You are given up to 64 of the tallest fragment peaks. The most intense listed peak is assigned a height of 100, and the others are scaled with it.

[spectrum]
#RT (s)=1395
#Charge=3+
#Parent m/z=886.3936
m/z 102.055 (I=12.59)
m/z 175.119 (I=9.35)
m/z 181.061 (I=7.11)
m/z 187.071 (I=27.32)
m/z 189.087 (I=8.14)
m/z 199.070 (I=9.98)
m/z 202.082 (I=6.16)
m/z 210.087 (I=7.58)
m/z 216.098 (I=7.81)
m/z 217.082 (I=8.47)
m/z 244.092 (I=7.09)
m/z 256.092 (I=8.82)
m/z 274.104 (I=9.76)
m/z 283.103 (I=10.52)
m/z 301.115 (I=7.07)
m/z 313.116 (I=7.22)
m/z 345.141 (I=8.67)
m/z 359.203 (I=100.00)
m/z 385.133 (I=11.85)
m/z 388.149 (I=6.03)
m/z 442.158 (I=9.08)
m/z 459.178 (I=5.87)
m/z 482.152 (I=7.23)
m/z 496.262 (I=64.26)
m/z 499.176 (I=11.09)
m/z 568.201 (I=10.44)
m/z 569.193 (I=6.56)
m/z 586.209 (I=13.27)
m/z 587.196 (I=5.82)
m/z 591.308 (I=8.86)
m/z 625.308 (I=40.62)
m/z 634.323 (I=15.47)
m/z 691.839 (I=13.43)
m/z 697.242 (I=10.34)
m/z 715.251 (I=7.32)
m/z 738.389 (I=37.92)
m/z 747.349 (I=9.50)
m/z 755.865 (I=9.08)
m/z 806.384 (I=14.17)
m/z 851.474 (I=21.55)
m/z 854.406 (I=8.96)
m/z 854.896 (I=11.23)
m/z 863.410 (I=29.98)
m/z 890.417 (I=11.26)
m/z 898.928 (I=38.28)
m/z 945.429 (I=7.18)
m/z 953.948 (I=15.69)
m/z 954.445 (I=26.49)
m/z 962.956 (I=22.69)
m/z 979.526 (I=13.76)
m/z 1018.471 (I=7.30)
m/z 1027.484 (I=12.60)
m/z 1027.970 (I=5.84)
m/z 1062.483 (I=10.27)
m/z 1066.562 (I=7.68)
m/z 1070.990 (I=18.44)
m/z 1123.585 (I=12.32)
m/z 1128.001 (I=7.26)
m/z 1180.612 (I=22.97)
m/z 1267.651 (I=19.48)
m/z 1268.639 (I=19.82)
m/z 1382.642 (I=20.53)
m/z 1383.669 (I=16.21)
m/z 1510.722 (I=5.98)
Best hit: ESGENSEQANTQDSGGSQLLEHPSR
Certainty: almost certain
Molecular formula: C104H165N35O47; Matched intensity: 83%; Backbone bonds with an ion: 21 of 24; Precursor neutral mass: 2656.159 Da; Residues whose order the peaks leave open: E1-S2, E4-N5, P23-S24
Peak annotations:
mz,ion
359.203,y3
496.262,y4
625.308,y5
898.928,y17^2
738.389,y6
863.410,y16^2
187.071,int. GE
954.445,y18-NH3^2
1180.612,y11
962.956,y18^2
851.474,y7
1267.651,y12
1070.990,y20^2
953.948,y18-H2O^2
634.323,y12^2
806.384,y15^2
979.526,y8
691.839,y13^2
586.209,b6-H2O
1027.484,y19^2
102.055,a1
1123.585,y10
385.133,b4-H2O
890.417,y17-NH3^2
854.896,y16-NH3^2
499.176,b5-H2O
283.103,int. GEN-H2O
1062.483,y20-NH3^2
199.070,b2-H2O
274.104,b3
747.349,y14-NH3^2
175.119,y1
755.865,y14^2
854.406,y16-H2O^2
256.092,b3-H2O
345.141,int. SEQ
217.082,b2
189.087,a2
216.098,int. NT
1066.562,y9
715.251,b7-H2O
1018.471,y19-H2O^2
244.092,int. EN
301.115,int. GEN
202.082,int. NS
1510.722,y14
587.196,b6-NH3

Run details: Sample conditions: run type: standard. Precursor fragmentation: HCD. Material: synthetic peptides.